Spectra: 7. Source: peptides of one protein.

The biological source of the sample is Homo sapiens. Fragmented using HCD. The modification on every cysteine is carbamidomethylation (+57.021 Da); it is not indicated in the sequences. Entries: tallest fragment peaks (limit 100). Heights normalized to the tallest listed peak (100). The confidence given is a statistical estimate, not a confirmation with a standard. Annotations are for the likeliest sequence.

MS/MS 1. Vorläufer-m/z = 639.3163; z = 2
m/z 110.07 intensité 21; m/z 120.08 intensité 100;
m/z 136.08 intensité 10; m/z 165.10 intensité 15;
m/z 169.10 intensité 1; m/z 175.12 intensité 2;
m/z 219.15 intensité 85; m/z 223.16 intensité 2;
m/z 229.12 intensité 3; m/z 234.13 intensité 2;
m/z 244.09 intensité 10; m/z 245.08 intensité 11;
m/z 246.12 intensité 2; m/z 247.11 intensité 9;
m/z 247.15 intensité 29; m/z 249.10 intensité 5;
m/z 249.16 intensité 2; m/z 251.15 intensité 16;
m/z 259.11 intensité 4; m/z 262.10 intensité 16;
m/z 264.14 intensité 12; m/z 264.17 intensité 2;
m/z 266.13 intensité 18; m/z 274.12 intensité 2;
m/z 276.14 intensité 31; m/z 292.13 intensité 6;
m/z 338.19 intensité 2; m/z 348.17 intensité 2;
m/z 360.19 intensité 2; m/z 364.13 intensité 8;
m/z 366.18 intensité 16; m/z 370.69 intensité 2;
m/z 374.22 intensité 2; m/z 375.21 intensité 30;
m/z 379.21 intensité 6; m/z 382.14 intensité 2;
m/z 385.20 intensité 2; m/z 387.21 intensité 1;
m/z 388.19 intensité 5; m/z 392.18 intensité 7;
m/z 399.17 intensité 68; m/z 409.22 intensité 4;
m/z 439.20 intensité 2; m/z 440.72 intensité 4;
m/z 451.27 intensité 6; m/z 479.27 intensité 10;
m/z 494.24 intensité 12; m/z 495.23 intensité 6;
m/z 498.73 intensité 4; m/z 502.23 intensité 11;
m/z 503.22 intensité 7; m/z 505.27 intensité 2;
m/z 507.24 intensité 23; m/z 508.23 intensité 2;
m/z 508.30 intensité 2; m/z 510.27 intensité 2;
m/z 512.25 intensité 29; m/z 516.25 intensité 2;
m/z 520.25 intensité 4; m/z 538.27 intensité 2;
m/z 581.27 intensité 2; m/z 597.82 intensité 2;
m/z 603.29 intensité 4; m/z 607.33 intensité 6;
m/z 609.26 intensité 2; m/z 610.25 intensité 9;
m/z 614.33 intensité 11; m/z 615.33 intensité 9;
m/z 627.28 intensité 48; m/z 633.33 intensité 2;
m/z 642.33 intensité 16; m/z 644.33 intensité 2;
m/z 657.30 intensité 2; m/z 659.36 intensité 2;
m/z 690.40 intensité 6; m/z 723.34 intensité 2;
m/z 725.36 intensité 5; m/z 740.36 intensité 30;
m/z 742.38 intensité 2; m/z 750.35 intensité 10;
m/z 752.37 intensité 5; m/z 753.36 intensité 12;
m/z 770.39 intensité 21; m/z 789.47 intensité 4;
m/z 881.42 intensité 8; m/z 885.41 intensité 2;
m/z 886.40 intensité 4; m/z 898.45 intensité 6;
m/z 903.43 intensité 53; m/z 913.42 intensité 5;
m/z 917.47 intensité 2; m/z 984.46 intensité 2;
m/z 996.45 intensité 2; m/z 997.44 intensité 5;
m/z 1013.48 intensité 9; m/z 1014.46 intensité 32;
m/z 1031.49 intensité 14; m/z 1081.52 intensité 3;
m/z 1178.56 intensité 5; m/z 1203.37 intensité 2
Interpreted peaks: imm H (110.07); imm F (120.08); imm Y (136.08); a2 (219.15); internal LH-CO (223.16); internal ID (229.12); y2-H2O (244.09); y2-NH3 (245.08); b2 (247.15); internal LH (251.15); y2 (262.10); internal QY-CO (264.14); internal HQ (266.13); internal FQ (276.14); internal QY (292.13); internal DLH (366.18); y6(2+) (370.69); b3 (375.21); internal LHQ (379.21); y3-NH3 (382.14); internal YID (392.18); y3 (399.17); internal FQY (439.20); internal IDLH (479.27); y4-H2O (494.24); internal YIDL (505.27); y8-H2O(2+) (507.24); a4 (510.27); y4 (512.25); y8(2+) (516.25); internal QYID (520.25); b4 (538.27); y9-NH3(2+) (581.27); y5-H2O (609.26); y5-NH3 (610.25); y5 (627.28); y6-NH3 (723.34); y6 (740.36); y7-NH3 (886.40); y7 (903.43); y8-H2O (1013.48); y8-NH3 (1014.46); y8 (1031.49); y9 (1178.56)
Putative IDs:
* VFQYIDLHQD, probability 99%

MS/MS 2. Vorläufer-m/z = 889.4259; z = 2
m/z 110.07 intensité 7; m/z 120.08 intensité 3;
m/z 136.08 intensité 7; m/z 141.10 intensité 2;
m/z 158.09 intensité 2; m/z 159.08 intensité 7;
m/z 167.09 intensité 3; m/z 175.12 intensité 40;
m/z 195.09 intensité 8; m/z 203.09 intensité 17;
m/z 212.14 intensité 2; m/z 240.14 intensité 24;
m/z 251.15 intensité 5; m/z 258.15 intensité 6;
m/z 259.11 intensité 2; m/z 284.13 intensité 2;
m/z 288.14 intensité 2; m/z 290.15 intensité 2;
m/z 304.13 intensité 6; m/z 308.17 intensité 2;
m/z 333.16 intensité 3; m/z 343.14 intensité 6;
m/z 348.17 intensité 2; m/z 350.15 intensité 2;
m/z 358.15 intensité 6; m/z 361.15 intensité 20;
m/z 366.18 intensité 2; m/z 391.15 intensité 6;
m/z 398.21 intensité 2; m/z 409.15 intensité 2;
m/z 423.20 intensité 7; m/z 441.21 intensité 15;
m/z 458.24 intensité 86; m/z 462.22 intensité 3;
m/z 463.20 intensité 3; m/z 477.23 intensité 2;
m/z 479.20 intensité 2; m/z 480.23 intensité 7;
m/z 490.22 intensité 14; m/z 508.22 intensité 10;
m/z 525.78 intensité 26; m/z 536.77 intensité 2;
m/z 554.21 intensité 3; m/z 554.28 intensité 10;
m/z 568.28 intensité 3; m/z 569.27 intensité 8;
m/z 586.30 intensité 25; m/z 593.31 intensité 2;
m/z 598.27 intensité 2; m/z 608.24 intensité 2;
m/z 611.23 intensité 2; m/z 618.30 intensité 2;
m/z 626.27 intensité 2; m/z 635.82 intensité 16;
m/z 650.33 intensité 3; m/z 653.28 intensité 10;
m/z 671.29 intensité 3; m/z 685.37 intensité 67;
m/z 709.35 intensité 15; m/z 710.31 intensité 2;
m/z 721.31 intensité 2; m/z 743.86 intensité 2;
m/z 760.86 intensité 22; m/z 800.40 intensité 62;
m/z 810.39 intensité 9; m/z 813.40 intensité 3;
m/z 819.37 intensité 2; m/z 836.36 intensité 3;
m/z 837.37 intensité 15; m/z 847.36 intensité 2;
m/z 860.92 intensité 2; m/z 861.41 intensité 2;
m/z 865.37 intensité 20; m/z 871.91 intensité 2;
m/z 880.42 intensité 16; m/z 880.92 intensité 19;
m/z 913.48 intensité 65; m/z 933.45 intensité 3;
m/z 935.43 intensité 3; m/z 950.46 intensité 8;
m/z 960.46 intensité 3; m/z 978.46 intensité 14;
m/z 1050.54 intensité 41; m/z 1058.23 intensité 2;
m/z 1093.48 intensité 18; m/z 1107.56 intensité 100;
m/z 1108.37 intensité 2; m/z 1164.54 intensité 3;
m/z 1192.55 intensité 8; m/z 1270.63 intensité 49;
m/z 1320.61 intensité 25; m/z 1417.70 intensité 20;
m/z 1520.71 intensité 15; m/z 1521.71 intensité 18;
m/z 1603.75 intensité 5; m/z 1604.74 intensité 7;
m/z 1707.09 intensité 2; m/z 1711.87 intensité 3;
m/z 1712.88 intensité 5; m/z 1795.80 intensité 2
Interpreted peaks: imm H (110.07); imm F (120.08); imm Y (136.08); y1-NH3 (158.09); internal GH-CO (167.09); y1 (175.12); internal GH (195.09); internal HL (251.15); internal PAD (284.13); y2 (290.15); internal GHL (308.17); a3 (333.16); b3-H2O (343.14); internal YGH (358.15); b3 (361.15); internal HLD (366.18); internal GHLD (423.20); y4-NH3 (441.21); y4 (458.24); a4 (480.23); b4-H2O (490.22); b4 (508.22); y9(2+) (525.78); y10(2+) (554.28); y5-H2O (568.28); y5-NH3 (569.27); y5 (586.30); y11(2+) (635.82); b5-H2O (653.28); b5 (671.29); y6 (685.37); y12(2+) (709.35); b6-H2O (710.31); y7 (800.40); a7 (837.37); b7-H2O (847.36); b7 (865.37); precursor-H2O(2+) (880.42); precursor-NH3(2+) (880.92); y8 (913.48); a8 (950.46); b8 (978.46); y9 (1050.54); b9 (1093.48); y10 (1107.56); b10 (1192.55); y11 (1270.63); b11 (1320.61); y12 (1417.70); b14 (1603.75); b14 13C (1604.74)
Putative IDs:
* TVCFYGHLDVQPADR, probability 99%

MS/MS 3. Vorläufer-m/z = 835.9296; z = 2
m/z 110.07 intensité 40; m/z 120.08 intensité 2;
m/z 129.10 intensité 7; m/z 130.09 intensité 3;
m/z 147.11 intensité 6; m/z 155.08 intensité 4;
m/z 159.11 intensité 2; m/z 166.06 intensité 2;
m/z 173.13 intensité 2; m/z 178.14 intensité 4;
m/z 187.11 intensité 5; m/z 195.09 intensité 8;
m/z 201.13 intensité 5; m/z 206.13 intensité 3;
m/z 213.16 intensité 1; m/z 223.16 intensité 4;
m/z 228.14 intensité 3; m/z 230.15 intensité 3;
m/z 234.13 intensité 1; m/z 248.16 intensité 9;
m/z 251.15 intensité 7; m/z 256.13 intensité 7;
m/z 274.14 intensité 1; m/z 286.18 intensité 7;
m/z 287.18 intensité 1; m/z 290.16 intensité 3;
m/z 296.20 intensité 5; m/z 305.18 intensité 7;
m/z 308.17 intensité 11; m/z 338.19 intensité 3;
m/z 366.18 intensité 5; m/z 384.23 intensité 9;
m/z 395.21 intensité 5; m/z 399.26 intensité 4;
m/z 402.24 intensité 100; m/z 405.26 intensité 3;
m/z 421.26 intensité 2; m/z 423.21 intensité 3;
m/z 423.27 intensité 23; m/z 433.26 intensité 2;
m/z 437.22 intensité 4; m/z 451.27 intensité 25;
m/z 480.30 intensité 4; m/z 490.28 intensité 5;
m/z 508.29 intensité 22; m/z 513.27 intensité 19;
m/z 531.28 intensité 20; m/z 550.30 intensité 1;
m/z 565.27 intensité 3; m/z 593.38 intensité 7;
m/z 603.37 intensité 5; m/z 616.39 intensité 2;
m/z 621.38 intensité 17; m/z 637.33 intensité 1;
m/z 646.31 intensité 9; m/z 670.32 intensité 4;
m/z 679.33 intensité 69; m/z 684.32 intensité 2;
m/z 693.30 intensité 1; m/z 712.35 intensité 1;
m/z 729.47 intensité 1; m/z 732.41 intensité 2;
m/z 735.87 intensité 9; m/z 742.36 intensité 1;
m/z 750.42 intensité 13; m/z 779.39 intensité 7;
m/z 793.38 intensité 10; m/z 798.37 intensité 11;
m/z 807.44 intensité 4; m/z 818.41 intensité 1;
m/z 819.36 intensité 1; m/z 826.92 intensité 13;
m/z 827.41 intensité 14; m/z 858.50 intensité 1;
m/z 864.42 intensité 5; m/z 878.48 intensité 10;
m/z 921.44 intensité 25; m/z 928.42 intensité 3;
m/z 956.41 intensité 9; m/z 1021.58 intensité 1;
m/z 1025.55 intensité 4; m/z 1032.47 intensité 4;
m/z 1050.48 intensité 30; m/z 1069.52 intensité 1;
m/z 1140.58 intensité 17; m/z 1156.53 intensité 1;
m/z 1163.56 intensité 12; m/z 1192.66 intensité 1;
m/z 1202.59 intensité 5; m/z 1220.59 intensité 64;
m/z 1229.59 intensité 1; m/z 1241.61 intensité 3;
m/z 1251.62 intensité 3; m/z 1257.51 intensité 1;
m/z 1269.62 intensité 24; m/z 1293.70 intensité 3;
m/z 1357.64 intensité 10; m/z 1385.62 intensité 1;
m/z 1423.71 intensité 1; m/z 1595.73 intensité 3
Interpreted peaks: imm H (110.07); imm F (120.08); y1-H2O (129.10); y1-NH3 (130.09); y1 (147.11); internal PG (155.08); a2 (173.13); internal HG (195.09); b2 (201.13); internal IH-CO (223.16); y2-H2O (230.15); y2 (248.16); internal IH (251.15); internal PGT (256.13); y3-H2O (287.18); b3-H2O (296.20); y3 (305.18); internal IHG (308.17); internal SIH (338.19); y4-H2O (384.23); internal SIHG (395.21); y4 (402.24); internal IHGI (421.26); a4 (423.27); b4-H2O (433.26); internal HGIE (437.22); b4 (451.27); a5 (480.30); b5-H2O (490.28); b5 (508.29); y5 (531.28); a6 (593.38); b6-H2O (603.37); b6 (621.38); y6 (646.31); y13-H2O(2+) (670.32); y13(2+) (679.33); b14(2+) (712.35); b7-H2O (732.41); y14(2+) (735.87); b7 (750.42); y15(2+) (779.39); y7 (793.38); b8 (807.44); precursor-H2O(2+) (826.92); precursor-NH3(2+) (827.41); y8 (864.42); b9 (878.48); y9 (921.44); b10 (1025.55); y10-H2O (1032.47); y10 (1050.48); b11 (1140.58); y11 (1163.56); y12-H2O (1202.59); y12 (1220.59); b12-H2O (1251.62); b12 (1269.62); y13 (1357.64)
Putative IDs:
* LSIHGIEGAFDEPGTK, probability 99%

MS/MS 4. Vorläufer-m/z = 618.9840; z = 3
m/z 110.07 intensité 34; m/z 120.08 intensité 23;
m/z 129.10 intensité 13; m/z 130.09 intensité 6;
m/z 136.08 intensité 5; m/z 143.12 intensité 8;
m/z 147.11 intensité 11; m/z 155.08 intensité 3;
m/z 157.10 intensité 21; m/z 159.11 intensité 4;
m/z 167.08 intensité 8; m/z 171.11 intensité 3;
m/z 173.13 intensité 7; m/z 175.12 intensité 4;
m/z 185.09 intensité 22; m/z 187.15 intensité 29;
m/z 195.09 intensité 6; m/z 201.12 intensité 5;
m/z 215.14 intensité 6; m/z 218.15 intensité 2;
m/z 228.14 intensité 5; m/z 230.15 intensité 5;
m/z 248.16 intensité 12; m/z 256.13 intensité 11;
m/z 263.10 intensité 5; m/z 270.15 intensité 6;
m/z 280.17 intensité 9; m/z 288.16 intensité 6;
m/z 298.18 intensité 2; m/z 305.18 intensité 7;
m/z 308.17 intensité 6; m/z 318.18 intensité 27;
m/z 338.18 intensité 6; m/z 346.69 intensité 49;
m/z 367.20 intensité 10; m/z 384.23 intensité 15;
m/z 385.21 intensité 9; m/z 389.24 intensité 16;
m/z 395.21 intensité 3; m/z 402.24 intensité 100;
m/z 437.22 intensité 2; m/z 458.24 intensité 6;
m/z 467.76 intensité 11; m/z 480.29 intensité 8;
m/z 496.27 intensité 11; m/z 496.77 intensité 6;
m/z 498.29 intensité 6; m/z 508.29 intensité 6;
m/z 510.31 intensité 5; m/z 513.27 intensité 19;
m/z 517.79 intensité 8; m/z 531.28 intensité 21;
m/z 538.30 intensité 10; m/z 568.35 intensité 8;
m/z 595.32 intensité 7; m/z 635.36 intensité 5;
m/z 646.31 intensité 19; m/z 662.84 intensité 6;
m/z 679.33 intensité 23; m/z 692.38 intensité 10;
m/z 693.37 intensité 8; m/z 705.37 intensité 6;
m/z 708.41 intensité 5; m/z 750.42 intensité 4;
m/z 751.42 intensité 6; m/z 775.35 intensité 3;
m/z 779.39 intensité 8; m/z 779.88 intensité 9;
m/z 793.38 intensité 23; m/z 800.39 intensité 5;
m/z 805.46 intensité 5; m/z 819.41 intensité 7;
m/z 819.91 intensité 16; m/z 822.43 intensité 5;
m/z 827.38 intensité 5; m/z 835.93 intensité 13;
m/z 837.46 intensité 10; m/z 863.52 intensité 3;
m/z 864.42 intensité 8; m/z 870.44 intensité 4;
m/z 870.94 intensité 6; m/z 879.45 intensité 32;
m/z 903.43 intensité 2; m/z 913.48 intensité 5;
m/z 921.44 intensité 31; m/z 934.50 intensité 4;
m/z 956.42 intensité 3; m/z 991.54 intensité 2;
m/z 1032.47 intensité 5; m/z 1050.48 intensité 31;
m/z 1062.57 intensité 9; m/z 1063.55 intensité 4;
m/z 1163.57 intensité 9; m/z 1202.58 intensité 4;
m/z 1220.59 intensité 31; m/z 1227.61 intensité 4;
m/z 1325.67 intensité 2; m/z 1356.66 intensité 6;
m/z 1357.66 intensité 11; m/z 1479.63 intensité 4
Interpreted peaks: imm H (110.07); imm F (120.08); y1-H2O (129.10); y1-NH3 (130.09); internal GI-CO (143.12); y1 (147.11); internal PG (155.08); a2 (157.10); b2-H2O (167.08); internal GI (171.11); internal SL-CO (173.13); b2 (185.09); internal HG (195.09); internal SL (201.12); y2-H2O (230.15); y2 (248.16); internal PGT (256.13); internal FD (263.10); b3-H2O (280.17); y3-NH3 (288.16); b3 (298.18); y3 (305.18); internal IHG (308.17); b6(2+) (318.18); internal SIH (338.18); b7(2+) (346.69); b4-H2O (367.20); y4-H2O (384.23); b4 (385.21); internal SIHG (395.21); y4 (402.24); internal HGIE (437.22); b9(2+) (467.76); b5-H2O (480.29); b10(2+) (496.27); b5 (498.29); y5-H2O (513.27); y5 (531.28); b6 (635.36); y6 (646.31); b13(2+) (662.84); y13(2+) (679.33); b7 (692.38); y15(2+) (779.39); y15(2+) 13C (779.88); y7 (793.38); b8 (805.46); y16(2+) (835.93); y8 (864.42); y17-H2O(2+) (870.44); y17-NH3(2+) (870.94); y17(2+) (879.45); y9-H2O (903.43); y9 (921.44); b9 (934.50); y10-H2O (1032.47); y10 (1050.48); b11 (1062.57); y11 (1163.57); y12-H2O (1202.58); y12 (1220.59)
Putative IDs:
* PSLSIHGIEGAFDEPGTK, probability 99%

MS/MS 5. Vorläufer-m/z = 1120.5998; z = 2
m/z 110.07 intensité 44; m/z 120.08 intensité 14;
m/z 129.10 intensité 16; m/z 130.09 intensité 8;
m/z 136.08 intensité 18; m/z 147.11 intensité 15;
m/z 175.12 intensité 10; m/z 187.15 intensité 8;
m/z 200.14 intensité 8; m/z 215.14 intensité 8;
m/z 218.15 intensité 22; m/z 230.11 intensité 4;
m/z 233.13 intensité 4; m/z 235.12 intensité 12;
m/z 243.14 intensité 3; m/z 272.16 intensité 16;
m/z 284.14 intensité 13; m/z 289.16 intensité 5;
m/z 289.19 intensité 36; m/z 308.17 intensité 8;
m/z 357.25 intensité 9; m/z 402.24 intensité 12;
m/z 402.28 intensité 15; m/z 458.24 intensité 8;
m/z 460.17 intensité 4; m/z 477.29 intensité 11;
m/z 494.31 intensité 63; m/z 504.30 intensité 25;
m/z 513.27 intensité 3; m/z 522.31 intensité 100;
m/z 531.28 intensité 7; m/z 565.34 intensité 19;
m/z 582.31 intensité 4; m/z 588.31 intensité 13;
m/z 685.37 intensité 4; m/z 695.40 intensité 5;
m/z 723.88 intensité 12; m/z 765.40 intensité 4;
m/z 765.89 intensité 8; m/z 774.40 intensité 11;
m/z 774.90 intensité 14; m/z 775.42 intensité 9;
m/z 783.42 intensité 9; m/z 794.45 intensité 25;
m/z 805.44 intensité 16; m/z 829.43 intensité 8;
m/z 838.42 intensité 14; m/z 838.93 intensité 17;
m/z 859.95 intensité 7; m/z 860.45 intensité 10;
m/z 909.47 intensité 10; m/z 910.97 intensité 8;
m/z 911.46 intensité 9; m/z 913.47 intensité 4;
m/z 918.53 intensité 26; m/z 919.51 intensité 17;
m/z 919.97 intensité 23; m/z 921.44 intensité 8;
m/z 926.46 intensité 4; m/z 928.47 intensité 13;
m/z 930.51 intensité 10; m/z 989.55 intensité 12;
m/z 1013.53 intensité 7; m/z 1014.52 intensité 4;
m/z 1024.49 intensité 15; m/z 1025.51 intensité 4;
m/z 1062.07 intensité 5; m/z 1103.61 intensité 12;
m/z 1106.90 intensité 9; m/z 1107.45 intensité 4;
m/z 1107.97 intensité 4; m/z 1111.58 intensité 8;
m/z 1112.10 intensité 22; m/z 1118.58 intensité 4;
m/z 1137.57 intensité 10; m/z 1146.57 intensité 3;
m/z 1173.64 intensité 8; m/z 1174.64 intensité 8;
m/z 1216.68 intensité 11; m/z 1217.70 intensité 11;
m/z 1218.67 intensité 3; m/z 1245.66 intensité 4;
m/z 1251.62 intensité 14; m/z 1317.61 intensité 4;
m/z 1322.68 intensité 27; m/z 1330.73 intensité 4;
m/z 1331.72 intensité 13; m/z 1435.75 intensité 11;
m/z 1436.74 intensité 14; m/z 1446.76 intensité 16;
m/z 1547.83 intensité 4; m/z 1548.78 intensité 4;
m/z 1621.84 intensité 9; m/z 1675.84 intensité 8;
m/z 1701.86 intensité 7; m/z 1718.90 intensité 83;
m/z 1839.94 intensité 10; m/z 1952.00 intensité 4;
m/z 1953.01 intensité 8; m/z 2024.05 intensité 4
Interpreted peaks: imm H (110.07); y1-H2O (129.10); y1-NH3 (130.09); imm Y (136.08); y1 (147.11); a2 (187.15); y2-H2O (200.14); b2 (215.14); y2 (218.15); internal TQ (230.11); internal HP (235.12); b3 (272.16); internal PW (284.14); y3 (289.19); internal GLH (308.17); y4 (402.28); internal DDTQ (460.17); a5 (494.31); b5-H2O (504.30); b5 (522.31); y5 (565.34); internal PWIAN (582.31); internal PWIANI (695.40); b13(2+) (723.88); b14-H2O(2+) (765.40); b14-NH3(2+) (765.89); b14(2+) (774.40); b14(2+) 13C (774.90); y7 (794.45); b7 (805.44); b15-H2O(2+) (829.43); b15(2+) (838.42); y15(2+) (859.95); y15(2+) 13C (860.45); y8 (909.47); b16-H2O(2+) (910.97); b16-NH3(2+) (911.46); b8 (918.53); b16(2+) (919.97); y16(2+) (928.47); b9 (989.55); y18(2+) (1013.53); y9 (1024.49); b10 (1103.61); precursor-H2O(2+) (1111.58); precursor-NH3(2+) (1112.10); y10 (1137.57); b11 (1216.68); y11 (1251.62); y12 (1322.68); b12 (1331.72); y13 (1435.75); b13 (1446.76); y14 (1621.84); b15 (1675.84); y15-NH3 (1701.86); y15 (1718.90); b17 (1952.00); b17 13C (1953.01)
Putative IDs:
* TLGLHPWIANIDDTQYLAAK, probability 99%

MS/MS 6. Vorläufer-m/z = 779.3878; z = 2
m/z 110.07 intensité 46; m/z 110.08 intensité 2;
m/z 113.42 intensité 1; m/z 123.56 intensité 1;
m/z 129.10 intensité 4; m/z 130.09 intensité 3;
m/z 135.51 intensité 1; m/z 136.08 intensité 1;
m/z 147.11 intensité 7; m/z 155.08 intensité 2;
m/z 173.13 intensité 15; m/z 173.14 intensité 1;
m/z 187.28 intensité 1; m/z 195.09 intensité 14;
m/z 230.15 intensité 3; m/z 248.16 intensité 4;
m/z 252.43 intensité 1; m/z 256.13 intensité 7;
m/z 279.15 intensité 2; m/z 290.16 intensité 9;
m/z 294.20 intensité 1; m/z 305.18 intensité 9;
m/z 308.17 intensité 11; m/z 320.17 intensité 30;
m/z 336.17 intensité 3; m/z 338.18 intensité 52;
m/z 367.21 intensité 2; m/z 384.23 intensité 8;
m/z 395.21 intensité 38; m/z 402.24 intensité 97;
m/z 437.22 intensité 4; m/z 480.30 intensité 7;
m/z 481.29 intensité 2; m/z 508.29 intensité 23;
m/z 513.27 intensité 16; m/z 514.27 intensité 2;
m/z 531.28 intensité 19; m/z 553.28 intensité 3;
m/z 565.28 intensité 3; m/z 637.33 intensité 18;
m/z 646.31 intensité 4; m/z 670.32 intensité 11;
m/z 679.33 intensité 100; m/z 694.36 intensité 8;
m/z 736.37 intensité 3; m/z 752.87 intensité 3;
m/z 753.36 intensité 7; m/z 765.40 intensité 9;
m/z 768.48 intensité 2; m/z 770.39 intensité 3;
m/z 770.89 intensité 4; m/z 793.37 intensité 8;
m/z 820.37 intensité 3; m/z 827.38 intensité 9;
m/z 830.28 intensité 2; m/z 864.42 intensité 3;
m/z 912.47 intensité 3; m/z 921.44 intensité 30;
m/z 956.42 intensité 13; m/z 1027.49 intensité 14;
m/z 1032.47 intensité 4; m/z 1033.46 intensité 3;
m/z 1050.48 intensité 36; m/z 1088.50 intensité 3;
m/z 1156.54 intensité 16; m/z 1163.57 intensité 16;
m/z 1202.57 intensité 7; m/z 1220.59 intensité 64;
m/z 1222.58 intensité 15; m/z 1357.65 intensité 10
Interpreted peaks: imm H (110.07); y1-H2O (129.10); y1-NH3 (130.09); y1 (147.11); internal PG (155.08); a2 (173.13); internal HG (195.09); y2-H2O (230.15); y2 (248.16); internal PGT (256.13); y3 (305.18); internal IHG (308.17); b3-H2O (320.17); b3 (338.18); a4 (367.21); y4-H2O (384.23); b4 (395.21); y4 (402.24); internal HGIE (437.22); a5 (480.30); b5 (508.29); y5-H2O (513.27); y5 (531.28); b6 (637.33); y6 (646.31); y13-H2O(2+) (670.32); y13(2+) (679.33); b7 (694.36); b8 (765.40); precursor-H2O(2+) (770.39); precursor-H2O(2+) 13C (770.89); y7 (793.37); y8 (864.42); b9 (912.47); y9 (921.44); b10 (1027.49); y10-H2O (1032.47); y10-NH3 (1033.46); y10 (1050.48); b11 (1156.54); y11 (1163.57); y12-H2O (1202.57); y12 (1220.59); y13 (1357.65)
Putative IDs:
* SIHGIEGAFDEPGTK, probability 99%

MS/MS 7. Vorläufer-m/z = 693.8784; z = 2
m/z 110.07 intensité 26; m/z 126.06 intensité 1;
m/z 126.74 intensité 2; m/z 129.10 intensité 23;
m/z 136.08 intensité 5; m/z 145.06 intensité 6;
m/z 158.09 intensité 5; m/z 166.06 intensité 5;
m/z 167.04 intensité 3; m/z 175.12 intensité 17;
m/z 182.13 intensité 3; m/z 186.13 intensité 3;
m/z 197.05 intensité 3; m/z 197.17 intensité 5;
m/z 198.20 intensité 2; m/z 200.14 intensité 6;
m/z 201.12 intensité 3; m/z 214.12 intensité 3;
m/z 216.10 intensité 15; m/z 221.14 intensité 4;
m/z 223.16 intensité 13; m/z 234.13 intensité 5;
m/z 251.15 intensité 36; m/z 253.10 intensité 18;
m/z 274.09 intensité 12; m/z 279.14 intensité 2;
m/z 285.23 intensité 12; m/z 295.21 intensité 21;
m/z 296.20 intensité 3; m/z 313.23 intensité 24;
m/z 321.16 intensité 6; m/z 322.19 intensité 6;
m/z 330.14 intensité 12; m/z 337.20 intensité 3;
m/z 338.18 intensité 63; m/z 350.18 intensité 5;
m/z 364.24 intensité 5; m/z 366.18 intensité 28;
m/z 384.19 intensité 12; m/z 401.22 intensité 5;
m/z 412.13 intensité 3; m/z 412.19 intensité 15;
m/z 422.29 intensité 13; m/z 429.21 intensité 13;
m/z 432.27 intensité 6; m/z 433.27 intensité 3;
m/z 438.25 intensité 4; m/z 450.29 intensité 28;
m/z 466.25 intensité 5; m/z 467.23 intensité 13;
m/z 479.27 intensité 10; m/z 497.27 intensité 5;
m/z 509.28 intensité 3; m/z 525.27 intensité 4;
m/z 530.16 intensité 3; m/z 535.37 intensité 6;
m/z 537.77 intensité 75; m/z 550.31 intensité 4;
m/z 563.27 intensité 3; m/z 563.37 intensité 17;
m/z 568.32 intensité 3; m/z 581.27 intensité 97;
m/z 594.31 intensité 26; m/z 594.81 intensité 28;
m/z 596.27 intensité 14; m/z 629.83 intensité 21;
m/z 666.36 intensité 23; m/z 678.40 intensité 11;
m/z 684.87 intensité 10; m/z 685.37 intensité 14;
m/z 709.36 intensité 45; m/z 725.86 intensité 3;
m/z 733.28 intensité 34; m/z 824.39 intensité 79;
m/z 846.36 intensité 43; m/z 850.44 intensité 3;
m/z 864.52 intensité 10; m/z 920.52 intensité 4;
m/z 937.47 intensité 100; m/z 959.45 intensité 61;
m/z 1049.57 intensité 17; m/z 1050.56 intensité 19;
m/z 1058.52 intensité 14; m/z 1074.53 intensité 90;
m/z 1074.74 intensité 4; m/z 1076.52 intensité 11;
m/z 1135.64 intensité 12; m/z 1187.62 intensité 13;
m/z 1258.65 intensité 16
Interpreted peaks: imm H (110.07); imm Y (136.08); y1-NH3 (158.09); y1 (175.12); b2-H2O (182.13); b2 (200.14); internal IH-CO (223.16); internal IH (251.15); a3 (285.23); b3-H2O (295.21); b3-NH3 (296.20); b3 (313.23); y2-NH3 (321.16); internal AIH (322.19); y2 (338.18); internal IHL (364.24); internal HLD (366.18); a4 (422.29); b4-H2O (432.27); b4 (450.29); y3 (467.23); internal IHLD (479.27); a5 (535.37); y8(2+) (537.77); b5 (563.37); y9(2+) (594.31); y9(2+) 13C (594.81); y4 (596.27); y10(2+) (629.83); b6 (678.40); precursor-H2O(2+) (684.87); precursor-NH3(2+) (685.37); y5 (709.36); y6 (824.39); b8 (920.52); y7 (937.47); b9 (1049.57); y8 (1074.53); y9 (1187.62); y10 (1258.65)
Putative IDs:
* KAIHLDLEEYR, probability 99%

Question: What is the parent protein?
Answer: Beta-Ala-His dipeptidase (CNDP1, Q96KN2).

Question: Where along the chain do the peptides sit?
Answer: VFQYIDLHQD (38-47), TVCFYGHLDVQPADR (126-140), KAIHLDLEEYR (311-321), PSLSIHGIEGAFDEPGTK (345-362), LSIHGIEGAFDEPGTK (347-362), SIHGIEGAFDEPGTK (348-362), TLGLHPWIANIDDTQYLAAK (412-431).

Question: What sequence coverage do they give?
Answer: Sequence coverage is 15% (74 of 507 residues).